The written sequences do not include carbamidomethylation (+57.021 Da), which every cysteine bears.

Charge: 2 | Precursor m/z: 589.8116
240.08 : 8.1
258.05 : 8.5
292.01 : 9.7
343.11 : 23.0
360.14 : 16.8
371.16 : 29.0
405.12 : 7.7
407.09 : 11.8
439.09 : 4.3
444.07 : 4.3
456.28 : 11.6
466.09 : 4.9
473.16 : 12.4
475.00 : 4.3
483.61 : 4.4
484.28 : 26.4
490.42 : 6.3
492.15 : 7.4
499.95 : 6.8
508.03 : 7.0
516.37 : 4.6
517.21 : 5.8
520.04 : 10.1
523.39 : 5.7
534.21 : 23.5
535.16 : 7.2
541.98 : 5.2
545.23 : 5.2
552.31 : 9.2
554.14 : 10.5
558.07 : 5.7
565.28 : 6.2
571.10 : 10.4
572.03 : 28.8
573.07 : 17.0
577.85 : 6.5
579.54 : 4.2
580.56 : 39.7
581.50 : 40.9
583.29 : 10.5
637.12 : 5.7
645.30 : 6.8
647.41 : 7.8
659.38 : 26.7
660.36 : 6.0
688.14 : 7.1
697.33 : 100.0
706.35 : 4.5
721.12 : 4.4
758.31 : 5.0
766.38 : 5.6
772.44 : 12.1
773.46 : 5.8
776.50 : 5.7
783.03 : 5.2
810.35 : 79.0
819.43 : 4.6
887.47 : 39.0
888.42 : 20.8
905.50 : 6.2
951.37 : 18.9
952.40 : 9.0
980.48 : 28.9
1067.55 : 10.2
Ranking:
1. YQDISVLGQR, confident
Monoisotopic mass: 1177.6091 Da; Backbone bonds with an ion: 5 of 9; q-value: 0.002; Neutral mass: 1177.609 Da
Ion assignments:
292.01 b2
343.11 y3-NH3
360.14 y3
407.09 b3
456.28 y4-NH3
473.16 y4
492.15 a4
520.04 b4
580.56 p-H2O^2+
659.38 y6
660.36 y6 isotope
706.35 b6
772.44 y7
773.46 y7 isotope
819.43 b7
887.47 y8
888.42 y8 isotope

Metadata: The peptides result from digestion with trypsin. Tandem mass spectra were obtained by CID. Expect fragment mass errors of up to 0.5 m/z.